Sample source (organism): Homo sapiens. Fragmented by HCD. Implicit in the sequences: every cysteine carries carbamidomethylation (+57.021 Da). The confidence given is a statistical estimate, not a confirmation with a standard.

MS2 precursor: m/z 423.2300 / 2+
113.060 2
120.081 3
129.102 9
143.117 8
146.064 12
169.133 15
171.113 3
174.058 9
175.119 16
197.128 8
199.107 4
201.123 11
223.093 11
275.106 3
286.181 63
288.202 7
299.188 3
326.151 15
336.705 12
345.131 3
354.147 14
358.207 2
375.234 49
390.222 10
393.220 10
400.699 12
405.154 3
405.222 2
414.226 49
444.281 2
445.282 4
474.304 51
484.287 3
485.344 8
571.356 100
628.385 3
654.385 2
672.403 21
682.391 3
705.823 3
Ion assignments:
175.119 y(1) +R
288.202 y(2) +L
375.234 y(3) +S
474.304 y(4) +V
571.356 y(5) +P
286.181 y(5)++
672.403 y(6) +T
336.705 y(6)++
174.058 b(1) +[Acetyl]-M
275.106 b(2) +T
358.207 y(3)-NH3
354.147 b(3)-H2O
146.064 a(1)
414.226 prec-H2O++
169.133 internal-PV-CO
171.113 internal-TP-CO
197.128 internal-PV
199.107 internal-TP
201.123 internal-SL
Plausible peptides: {"[Acetyl]-MTPVSLR": 0.99}
Modified residues: acetylation on the N-terminus
Formula: C36H64N10O11S
Error: -2.6 ppm
Source protein: GAS2-like protein 1 (GAS2L1, Q99501)
Position in protein: 320-326
Organism: Homo sapiens